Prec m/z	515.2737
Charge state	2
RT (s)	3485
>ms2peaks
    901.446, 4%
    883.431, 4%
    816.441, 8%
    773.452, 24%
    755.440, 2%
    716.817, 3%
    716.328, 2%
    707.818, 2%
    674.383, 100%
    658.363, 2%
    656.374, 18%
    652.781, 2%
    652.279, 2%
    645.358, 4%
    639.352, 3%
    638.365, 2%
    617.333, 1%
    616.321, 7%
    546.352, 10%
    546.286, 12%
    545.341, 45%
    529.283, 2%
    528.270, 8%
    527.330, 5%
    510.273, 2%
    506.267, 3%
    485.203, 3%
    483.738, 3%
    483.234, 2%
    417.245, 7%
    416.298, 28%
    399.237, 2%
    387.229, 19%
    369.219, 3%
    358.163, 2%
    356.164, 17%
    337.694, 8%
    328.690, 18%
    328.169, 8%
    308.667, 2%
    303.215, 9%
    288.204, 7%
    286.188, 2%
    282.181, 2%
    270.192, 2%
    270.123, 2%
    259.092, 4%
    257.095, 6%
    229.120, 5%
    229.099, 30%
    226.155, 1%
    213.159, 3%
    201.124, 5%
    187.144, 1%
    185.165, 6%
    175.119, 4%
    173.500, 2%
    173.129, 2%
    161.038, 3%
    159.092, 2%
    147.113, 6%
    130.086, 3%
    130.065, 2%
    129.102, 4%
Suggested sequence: C[Pyro-carbamidomethyl]LVEELRK, probability 0.75
Annotation: 129.102 is y1-H2O, 130.086 is y1-NH3, 147.113 is y1, 185.165 is int. LV-CO, 201.124 is int. VE-CO, 213.159 is int. LV, 229.099 is a2, 229.120 is int. VE, 257.095 is b2, 259.092 is int. EE, 270.192 is int. LR, 286.188 is y2-NH3, 303.215 is y2, 328.169 is a3, 328.690 is y5-H2O 2+, 337.694 is y5 2+, 356.164 is b3, 358.163 is int. VEE, 387.229 is y6 2+, 399.237 is int. ELR, 416.298 is y3, 485.203 is b4, 506.267 is prec-H2O 2+, 527.330 is y4-H2O, 545.341 is y4, 656.374 is y5-H2O, 674.383 is y5, 755.440 is y6-H2O, 773.452 is y6, 883.431 is b7

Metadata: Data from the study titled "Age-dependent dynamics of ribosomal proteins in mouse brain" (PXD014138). Origin (species): Mus musculus. The enzyme used for digestion was trypsin. Analysis was carried out on Orbitrap Fusion.